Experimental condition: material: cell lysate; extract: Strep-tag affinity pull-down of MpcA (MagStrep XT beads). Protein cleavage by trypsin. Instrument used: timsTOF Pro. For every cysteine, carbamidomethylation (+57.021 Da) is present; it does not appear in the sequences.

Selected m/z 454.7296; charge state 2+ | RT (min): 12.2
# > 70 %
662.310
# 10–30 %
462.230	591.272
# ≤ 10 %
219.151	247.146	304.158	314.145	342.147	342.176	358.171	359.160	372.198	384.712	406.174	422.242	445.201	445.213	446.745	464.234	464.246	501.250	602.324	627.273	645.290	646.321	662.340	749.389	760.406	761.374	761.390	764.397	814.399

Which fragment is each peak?
304.16 -> y2, 462.23 -> y4, 591.27 -> y5, 662.31 -> y6, 761.37 -> y7, 247.15 -> b2, 358.17 -> y3-NH3, 445.20 -> y4-NH3, 645.29 -> y6-NH3, 219.15 -> a2

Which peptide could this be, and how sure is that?
FVAESAER [99%]

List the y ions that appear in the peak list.
y2, y4, y5, y6 and y7.

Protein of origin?
LPS-assembly protein LptD (lptD, Q57E55), residues 142 to 149.